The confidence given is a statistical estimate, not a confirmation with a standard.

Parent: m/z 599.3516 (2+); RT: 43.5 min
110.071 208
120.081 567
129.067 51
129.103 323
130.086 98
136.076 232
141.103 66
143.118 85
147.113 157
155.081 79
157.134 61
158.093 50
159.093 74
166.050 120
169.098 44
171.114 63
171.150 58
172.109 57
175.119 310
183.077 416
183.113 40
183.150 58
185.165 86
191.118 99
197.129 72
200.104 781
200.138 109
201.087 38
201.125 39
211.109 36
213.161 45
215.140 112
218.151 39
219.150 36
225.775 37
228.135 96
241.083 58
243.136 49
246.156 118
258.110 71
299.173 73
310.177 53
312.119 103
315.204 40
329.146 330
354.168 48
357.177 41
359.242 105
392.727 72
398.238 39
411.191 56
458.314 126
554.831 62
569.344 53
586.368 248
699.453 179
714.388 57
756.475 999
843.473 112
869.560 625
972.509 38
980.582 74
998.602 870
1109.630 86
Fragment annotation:
175.119	y1+
246.156	y2+
359.242	y3+
458.314	y4+
586.368	y5+
699.453	y6+
756.475	y7+
869.560	y8+
998.602	y9+
200.104	b2+
329.146	b3+
158.093	y1-NH3+
569.344	y5-NH3+
980.582	y9-H2O+
1109.630	y10-NH3+
554.831	y10-H2O++
183.077	b2-NH3+
312.119	b3-NH3+
172.109	a2+
143.118	int. LG-CO
171.114	int. LG
185.165	int. VL-CO
200.138	int. QV-CO
213.161	int. VL
215.140	int. EL-CO
228.135	int. QV
243.136	int. EL
258.110	int. QE
299.173	int. GLQ
398.238	int. GLQV
Likeliest peptide: AQELGLQVLAR
Posterior probability: 0.99
Could also be: -
Modified residues: none; Molecular formula: C52H92N16O16; Precursor error: +0.8 ppm; Order taken from the database: A1-Q2

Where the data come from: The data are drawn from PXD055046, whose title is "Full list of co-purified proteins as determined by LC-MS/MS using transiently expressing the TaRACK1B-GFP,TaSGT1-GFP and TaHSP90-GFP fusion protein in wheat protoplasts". The sample was obtained from Triticum aestivum. Protoplasts harvested 16 h after transfection, lysed, immunoprecipitated on beads, glycine elution; SDS lysis, overnight trypsin digestion, C18 desalting; nanoLC (Easy nLC) Q Exactive LC-MS/MS, data-dependent acquisition. Experimental condition: material: protoplasts; genotype: transient expression of TaSGT1-GFP; treatment: bait TaSGT1-GFP; time: 16 h after transfection; extract: immunoprecipitation eluate. Proteins were proteolysed with trypsin. Fragment ions were generated by HCD.